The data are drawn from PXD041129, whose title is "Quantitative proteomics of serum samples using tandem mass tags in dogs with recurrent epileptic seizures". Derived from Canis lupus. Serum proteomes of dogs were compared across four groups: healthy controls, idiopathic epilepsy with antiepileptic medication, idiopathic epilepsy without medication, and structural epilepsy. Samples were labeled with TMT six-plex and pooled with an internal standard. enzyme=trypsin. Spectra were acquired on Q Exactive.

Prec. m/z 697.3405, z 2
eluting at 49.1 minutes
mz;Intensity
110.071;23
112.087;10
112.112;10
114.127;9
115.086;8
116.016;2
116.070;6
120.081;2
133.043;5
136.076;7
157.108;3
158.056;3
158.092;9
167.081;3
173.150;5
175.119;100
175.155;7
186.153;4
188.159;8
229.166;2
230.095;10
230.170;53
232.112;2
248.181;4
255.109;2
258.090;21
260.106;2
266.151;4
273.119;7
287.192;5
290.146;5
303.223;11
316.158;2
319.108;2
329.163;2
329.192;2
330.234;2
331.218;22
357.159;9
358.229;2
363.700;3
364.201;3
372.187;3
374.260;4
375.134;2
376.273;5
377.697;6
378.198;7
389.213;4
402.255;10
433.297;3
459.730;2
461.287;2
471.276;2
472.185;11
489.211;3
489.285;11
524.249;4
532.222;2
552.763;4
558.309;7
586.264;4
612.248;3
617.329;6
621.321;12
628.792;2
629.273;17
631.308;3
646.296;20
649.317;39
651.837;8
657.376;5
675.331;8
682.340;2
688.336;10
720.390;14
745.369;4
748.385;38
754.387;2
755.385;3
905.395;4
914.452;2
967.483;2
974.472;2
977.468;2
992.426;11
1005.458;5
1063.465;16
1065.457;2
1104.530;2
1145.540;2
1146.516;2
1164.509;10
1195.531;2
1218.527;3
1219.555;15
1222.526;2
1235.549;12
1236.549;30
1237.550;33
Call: (tmt)-TASC(cam)VPC(cam)VDR - 99%
Modified residues: a TMT 6/10/11-plex tag on the N-terminus, carbamidomethylation on C4 and carbamidomethylation on C7; Calculated mass: 1392.6693 Da; Precursor mass error: -2.0 ppm; Share of listed intensity explained: 62%; Bond coverage: 8 of 9; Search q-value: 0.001; Termini: one end was not made by the enzyme; Order not fixed by the main ion series: P6-C7
Peak annotations: y1 175.119; tag ion 230.170; b4 649.317; b5 748.385; b1 331.218; internal-PC(cam) 258.090; y5 646.296; y5-NH3 629.273; y9 1063.465; b9 1219.555; a5 720.390; a4 621.321; internal-PC(cam)VD 472.185; a1 303.223; y8 992.426; b3 489.285; b2 402.255; immonium R-NH3 112.087; p-H2O++ 688.336; internal-PC(cam)-CO 230.095; internal-C(cam)VP 357.159; y1-NH3 158.092; y2-NH3 273.119; y2 290.146; immonium C(cam) 133.043; y7 905.395; y6 745.369; y3 389.213; a2 374.260; y1-H2O 157.108; b4-H2O 631.308; y3-NH3 372.187; y4-NH3 532.222; b8 1104.530; internal-C(cam)V 260.106; a3 461.287; b3-H2O 471.276; internal-C(cam)VD 375.134; internal-C(cam)V-CO 232.112; internal-ASC(cam) 319.108